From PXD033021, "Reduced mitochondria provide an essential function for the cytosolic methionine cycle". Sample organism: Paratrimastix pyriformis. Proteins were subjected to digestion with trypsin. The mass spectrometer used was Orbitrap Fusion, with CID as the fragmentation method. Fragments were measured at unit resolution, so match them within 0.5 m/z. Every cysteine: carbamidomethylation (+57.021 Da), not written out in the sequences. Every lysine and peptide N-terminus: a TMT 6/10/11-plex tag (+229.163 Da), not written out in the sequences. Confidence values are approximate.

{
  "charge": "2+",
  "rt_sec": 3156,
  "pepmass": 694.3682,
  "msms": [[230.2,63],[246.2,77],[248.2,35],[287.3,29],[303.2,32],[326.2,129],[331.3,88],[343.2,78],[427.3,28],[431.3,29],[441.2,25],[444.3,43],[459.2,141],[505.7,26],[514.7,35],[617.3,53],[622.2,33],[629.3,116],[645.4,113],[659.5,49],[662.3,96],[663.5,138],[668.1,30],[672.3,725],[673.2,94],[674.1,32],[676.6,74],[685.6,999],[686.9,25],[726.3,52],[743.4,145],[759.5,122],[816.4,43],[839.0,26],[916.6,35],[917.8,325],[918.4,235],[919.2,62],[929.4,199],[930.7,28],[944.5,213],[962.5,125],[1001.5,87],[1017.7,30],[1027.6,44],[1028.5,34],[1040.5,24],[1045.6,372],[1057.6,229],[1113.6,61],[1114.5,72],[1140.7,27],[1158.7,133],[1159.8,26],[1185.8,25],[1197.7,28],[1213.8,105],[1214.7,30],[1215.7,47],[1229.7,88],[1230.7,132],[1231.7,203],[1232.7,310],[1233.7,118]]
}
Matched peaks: 246.2: y2 | 343.2: y3 | 444.3: y4 | 629.3: y6 | 743.4: y7 | 929.4: y8 | 1057.6: y9 | 331.3: b1 | 459.2: b2 | 645.4: b3 | 759.5: b4 | 816.4: b5 | 944.5: b6 | 1045.6: b7 | 326.2: y3-17 | 427.3: y4-17 | 726.3: y7-17 | 1040.5: y9-17 | 441.2: b2-18 | 1027.6: b7-18 | 303.2: a1 | 431.3: a2 | 685.6: parent-18^2
Peptide: TQWNGQTPAR
Reliability: 99%
Also possible: none
Modifications: only the fixed ones; Elemental formula: C57[13C]4H95N18[15N]O18; Calculated monoisotopic mass: 1386.7207 Da; Precursor error: +0.8 ppm; Backbone bonds with an ion: 8 of 9; Neutral mass: 1386.722 Da; Residues the ladder does not order: A9-R10